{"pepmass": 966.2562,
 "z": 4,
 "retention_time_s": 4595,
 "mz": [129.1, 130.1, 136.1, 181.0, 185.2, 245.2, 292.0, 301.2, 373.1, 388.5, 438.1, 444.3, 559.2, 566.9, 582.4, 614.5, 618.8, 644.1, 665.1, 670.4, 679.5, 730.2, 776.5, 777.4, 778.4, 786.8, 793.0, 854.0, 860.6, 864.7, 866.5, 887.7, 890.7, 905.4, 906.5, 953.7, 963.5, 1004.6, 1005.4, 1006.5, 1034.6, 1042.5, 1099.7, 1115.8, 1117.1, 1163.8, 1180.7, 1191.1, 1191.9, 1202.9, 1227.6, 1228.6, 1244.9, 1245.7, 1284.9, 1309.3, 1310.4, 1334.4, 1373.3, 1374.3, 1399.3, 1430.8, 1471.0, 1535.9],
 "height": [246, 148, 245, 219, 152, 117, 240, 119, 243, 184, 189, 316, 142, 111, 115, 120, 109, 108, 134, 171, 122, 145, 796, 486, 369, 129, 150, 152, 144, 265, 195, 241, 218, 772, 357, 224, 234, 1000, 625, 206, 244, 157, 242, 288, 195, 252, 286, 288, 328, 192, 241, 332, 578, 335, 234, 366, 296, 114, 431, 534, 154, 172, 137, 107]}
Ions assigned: 301.2 is y3; 679.5 is y7; 776.5 is y8; 905.4 is y9; 1004.6 is y10; 559.2 is y11++; 1245.7 is y12; 1034.6 is y29+++; 1191.1 is y33+++; 292.0 is b2; 566.9 is b10++; 1115.8 is b20++; 1244.9 is b22++; 1309.3 is b23++; 1373.3 is b24++; 953.7 is b25+++; 129.1 is y1-H2O; 438.1 is y4 or b7++; 1042.5 is b19-NH3++ or b19-H2O++; 136.1 is Y immonium; 777.4 is y8 isotope; 906.5 is y9 isotope; 1005.4 is y10 isotope
Top hit: YQPFKPLSNGGIIILRDTSEEEEQLVEPVAAHGPK
Confidence in the match: probable
Mods: none
Mass error: +0.2 ppm
Explained intensity: 50%
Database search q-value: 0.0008
From protein: 26S proteasome non-ATPase regulatory subunit 1 (psmd1.L, Q4V874)
Neutral mass: 3860.996 Da

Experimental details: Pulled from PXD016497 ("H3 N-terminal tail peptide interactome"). Organism(s): Xenopus laevis. Conditions of this sample: material: egg extract; extract: biotinylated H3.3 N-terminal tail peptide pull-down, streptavidin beads. Enzyme used for proteolysis: trypsin. The peptide ions were fragmented by HCD; the mass spectrometer was Orbitrap Fusion. MS2 resolution: low (0.5 m/z tolerance).